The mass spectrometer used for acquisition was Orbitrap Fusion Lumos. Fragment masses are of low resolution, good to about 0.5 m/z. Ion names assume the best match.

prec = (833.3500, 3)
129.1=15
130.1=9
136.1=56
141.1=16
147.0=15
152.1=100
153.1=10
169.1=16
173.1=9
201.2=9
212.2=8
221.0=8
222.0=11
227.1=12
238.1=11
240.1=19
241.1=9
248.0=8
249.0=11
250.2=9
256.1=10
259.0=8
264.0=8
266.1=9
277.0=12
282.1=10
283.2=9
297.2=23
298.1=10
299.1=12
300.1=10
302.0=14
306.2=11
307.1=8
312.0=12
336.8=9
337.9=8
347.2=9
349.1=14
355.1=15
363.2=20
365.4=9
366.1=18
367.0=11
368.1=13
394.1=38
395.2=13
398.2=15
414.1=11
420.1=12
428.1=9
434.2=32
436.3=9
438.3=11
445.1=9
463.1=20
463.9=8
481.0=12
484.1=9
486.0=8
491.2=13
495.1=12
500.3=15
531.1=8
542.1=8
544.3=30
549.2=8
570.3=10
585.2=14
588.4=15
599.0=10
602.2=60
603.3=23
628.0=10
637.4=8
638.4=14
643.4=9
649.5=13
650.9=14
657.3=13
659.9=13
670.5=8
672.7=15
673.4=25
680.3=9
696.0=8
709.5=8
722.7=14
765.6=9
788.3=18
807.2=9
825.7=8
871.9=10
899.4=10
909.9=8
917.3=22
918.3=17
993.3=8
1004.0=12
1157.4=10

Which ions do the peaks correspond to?
y6 (602.2), b4 (394.1), y4 (434.2), y7 (673.4), y6 iso1 (603.3), b3 (297.2), y9 (917.3), b2 (240.1), y8 (788.3), y1 (147.0), y12++ (638.4), b5 (491.2), b4 iso1 (395.2), y3 (347.2), a2 (212.2)

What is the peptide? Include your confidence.
[-17.0265]-QQGPPPAPANDS[+79.9663]DNEEDAPASSLK [confident]

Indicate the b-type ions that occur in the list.
b2, b3, b4 and b5.

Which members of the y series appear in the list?
y1, y3, y4, y6, y7, y8, y9 and y12.